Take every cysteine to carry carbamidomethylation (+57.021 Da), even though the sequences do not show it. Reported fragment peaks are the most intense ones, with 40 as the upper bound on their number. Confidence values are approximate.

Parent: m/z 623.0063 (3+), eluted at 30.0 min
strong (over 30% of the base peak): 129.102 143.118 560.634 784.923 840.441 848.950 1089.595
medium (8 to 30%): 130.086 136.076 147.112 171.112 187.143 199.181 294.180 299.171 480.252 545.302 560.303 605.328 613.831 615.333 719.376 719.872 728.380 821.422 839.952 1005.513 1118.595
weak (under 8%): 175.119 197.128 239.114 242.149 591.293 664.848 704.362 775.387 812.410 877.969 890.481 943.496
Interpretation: GIQLQTHPNVDKELFK
Reliability: 0.85
Other contenders: other, probability 0.15
Modifications: none; Elemental formula: C84H135N23O25; Backbone bonds with an ion: 7 of 15; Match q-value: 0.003
Peak annotations:
| m/z | ion |
|---|---|
| 129.102 | y1-H2O |
| 130.086 | y1-NH3 |
| 143.118 | a2 |
| 147.112 | y1 |
| 171.112 | b2 |
| 239.114 | TH internal |
| 242.149 | IQ internal |
| 294.180 | y2 |
| 299.171 | b3 |
| 480.252 | LQTH internal |
| 545.302 | y9 2+ |
| 613.831 | y10 2+ |
| 719.376 | y12-H2O 2+ |
| 719.872 | y12-NH3 2+ |
| 728.380 | y12 2+ |
| 784.923 | y13 2+ |
| 839.952 | y14-H2O 2+ |
| 840.441 | y14-NH3 2+ |
| 848.950 | y14 2+ |
| 1089.595 | y9 |

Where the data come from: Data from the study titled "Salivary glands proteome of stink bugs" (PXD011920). Sample conditions: material: salivary glands (mature females); extract: soluble protein, trypsin digest. Proteolysis: trypsin. Instrument used: Q Exactive Plus.